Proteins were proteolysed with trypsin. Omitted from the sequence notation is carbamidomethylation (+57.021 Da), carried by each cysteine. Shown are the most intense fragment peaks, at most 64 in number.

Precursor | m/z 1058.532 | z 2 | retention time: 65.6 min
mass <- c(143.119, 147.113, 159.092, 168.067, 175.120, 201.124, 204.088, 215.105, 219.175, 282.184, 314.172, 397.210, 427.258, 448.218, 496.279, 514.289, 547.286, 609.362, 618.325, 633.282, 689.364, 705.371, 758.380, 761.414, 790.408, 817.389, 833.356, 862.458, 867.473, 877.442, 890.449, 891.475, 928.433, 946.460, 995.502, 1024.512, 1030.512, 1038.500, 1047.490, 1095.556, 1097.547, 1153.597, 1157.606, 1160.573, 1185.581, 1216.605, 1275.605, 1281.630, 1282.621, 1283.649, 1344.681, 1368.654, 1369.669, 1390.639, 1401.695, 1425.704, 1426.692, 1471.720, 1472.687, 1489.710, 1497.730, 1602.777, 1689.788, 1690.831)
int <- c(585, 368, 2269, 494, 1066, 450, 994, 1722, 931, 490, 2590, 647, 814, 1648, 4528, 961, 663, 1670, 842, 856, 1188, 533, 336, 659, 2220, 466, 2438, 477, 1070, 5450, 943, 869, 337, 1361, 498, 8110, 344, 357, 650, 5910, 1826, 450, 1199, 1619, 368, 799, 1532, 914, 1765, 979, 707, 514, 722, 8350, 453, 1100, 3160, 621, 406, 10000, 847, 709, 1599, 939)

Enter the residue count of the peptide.
19 amino acid residues.

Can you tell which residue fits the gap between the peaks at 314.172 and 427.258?
A gap of 113.086 fits leucine or isoleucine (L/I), residue mass 113.084.

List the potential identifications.
DVVLSIVN(+0.98)DLTIAESNCPR
Match probability: 99%

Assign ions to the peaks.
y1 = 175.120, y5 = 633.282, y7 = 833.356, y9 = 1047.490, y10 = 1160.573, y11 = 1275.605, y12 = 1390.639, y13 = 1489.710, y14 = 1602.777, y15 = 1689.788, b2 = 215.105, b3 = 314.172, b4 = 427.258, b5 = 514.289, y8-H2O = 928.433, y13-NH3 = 1472.687, b5-H2O = 496.279, b6-H2O = 609.362, b11-NH3 = 1153.597, internal LS = 201.124

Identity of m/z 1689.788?
The m/z 1689.788 peak is y15, meaning the last 15 residues (SIVNDLTIAESNCPR), charge 1+.